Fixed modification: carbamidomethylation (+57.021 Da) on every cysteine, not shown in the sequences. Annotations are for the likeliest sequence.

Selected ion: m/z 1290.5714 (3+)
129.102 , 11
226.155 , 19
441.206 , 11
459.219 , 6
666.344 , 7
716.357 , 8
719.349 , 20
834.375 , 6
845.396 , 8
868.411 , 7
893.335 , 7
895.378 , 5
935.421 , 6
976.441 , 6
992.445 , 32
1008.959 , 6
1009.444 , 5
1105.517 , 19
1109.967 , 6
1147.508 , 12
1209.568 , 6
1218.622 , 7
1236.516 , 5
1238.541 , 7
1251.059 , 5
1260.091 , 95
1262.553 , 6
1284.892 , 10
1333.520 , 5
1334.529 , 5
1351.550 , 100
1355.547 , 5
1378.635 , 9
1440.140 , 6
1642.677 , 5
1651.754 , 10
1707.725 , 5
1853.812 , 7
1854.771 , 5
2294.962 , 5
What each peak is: 719.35 is y6 | 834.38 is y7 | 935.42 is y8 | 992.45 is y9 | 1105.52 is y10 | 1218.62 is y11 | 1378.64 is y12 | 1651.75 is y14 | 1853.81 is y16 | 1147.51 is y20++ | 1260.09 is y22++ | 459.22 is b5 | 716.36 is b7 | 845.40 is b8 | 976.44 is b9 | 1236.52 is b11 | 1351.55 is b12 | 1008.96 is b18++ | 1109.97 is b20++ | 1251.06 is y22-H2O++ | 441.21 is b5-H2O | 1333.52 is b12-H2O | 1334.53 is b12-NH3 | 1284.89 is p-NH3+++ | 226.16 is PK internal | 666.34 is PKPDLD internal
Proposed peptides: {"GTQTAKEEMEMDPKPDLDSDSWCLLGTDSCRPSL": "90%"}
Intensity explained: 83%
Organism: Homo sapiens
Neutral mass: 3868.692 Da

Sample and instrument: The material is from Homo sapiens. Sample details: extract: whole proteome; method: triplex SILAC (light/medium/heavy), basic reversed-phase fractionation, Q Exactive; silac mix: light DMSO, medium lenalidomide 1 uM, heavy lenalidomide 10 uM; fraction: 01. Peptides were fragmented with HCD.